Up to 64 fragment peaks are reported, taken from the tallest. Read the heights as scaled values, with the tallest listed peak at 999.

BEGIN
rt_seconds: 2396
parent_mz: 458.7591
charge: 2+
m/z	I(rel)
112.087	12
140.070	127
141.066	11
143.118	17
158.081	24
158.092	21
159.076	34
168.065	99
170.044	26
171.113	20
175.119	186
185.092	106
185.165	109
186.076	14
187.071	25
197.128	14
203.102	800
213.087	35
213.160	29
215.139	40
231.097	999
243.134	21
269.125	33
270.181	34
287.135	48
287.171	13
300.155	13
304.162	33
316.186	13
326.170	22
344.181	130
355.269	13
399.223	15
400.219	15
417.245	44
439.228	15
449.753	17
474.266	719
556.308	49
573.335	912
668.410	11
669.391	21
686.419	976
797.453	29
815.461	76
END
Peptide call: TEIVGLER
Confidence in the match: very high, 99%
Mods: none; Precursor error: +1.2 ppm; Intensity explained: 91%; Bonds covered: 7 of 7; Precursor neutral mass: 915.504 Da; Stretches of unproven order: none
Labelled peaks: 112.09: immonium R-NH3; 143.12: GL-CO internal; 158.09: y1-NH3; 171.11: GL internal; 175.12: y1; 185.17: IV-CO internal; 203.10: a2; 213.09: b2-H2O; 213.16: IV internal; 215.14: EI-CO internal; 231.10: b2; 243.13: EI internal; 270.18: IVG internal; 287.14: y2-NH3; 287.17: y5++; 300.16: GLE internal; 304.16: y2; 316.19: a3; 326.17: b3-H2O; 344.18: b3; 399.22: EIVG internal; 400.22: y3-NH3; 417.25: y3; 449.75: p-H2O++; 474.27: y4; 556.31: y5-NH3; 573.34: y5; 668.41: y6-H2O; 669.39: y6-NH3; 686.42: y6; 797.45: y7-H2O; 815.46: y7

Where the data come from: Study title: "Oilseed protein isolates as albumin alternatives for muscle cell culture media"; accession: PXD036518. Conditions of this sample: organism: Brassica napus; material: rapeseed protein isolate; extract: alkaline extraction, acid precipitation, soluble at pH 7.2, ultrafiltration 3 kDa. The enzyme used for digestion was trypsin. Which instrument and fragmentation? Orbitrap Exploris 480 and HCD.